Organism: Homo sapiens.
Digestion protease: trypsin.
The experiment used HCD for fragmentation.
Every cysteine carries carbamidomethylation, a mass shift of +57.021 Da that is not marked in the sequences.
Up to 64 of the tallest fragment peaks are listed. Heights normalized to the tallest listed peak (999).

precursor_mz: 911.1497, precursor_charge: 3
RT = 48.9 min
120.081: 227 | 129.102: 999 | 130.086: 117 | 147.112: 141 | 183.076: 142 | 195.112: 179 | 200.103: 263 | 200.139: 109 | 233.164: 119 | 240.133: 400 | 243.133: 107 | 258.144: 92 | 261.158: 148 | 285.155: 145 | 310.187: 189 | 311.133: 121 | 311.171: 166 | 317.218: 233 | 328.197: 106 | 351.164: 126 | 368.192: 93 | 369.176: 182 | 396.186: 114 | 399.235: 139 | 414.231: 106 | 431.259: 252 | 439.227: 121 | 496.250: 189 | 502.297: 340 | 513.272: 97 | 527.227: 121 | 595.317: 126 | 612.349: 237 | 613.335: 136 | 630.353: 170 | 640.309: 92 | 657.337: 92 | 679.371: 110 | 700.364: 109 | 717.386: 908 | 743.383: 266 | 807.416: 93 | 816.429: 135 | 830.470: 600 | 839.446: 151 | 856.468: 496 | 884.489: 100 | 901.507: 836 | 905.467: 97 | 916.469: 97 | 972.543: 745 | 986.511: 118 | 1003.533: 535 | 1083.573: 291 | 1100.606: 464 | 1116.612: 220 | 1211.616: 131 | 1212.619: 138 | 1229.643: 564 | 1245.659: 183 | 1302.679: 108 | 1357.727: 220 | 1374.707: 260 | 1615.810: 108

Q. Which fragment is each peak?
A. [(147.11, "y1 +K"), (317.22, "y3 +GI"), (431.26, "y4 +N"), (502.30, "y5 +A"), (630.35, "y6 +Q"), (717.39, "y7 +S"), (830.47, "y8 +L"), (901.51, "y9 +A"), (972.54, "y10 +A"), (1100.61, "y11 +Q"), (1229.64, "y12 +E"), (1357.73, "y13 +K"), (679.37, "y13²⁺"), (1615.81, "y15 +EE"), (200.14, "b2 +KA"), (328.20, "b3 +Q"), (399.24, "b4 +A"), (513.27, "b5 +N"), (612.35, "b6 +V"), (743.38, "b7 +M"), (856.47, "b8 +L"), (1003.53, "b9 +F"), (1116.61, "b10 +L"), (1245.66, "b11 +E"), (1374.71, "b12 +E"), (816.43, "b14²⁺ +KE"), (129.10, "y1-H2O"), (130.09, "y1-NH3"), (414.23, "y4-NH3"), (613.34, "y6-NH3"), (700.36, "y7-NH3"), (884.49, "y9-NH3"), (1083.57, "y11-NH3"), (1211.62, "y12-H2O"), (1212.62, "y12-NH3"), (310.19, "b3-H2O"), (311.17, "b3-NH3"), (496.25, "b5-NH3"), (595.32, "b6-NH3"), (839.45, "b8-NH3"), (986.51, "b9-NH3"), (807.42, "b14-H2O²⁺"), (905.47, "precursor-NH3³⁺"), (200.10, "int. AQ"), (233.16, "int. LF-CO"), (240.13, "int. EK-H2O"), (243.13, "int. LE"), (258.14, "int. EK"), (261.16, "int. LF"), (285.16, "int. ANV"), (120.08, "immonium F")]

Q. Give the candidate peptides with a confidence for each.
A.
1. KAQANVMLFLEEKEQAALSQANGIK: near certain, 99%

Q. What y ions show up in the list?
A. y1, y3, y4, y5, y6, y7, y8, y9, y10, y11, y12, y13 and y15.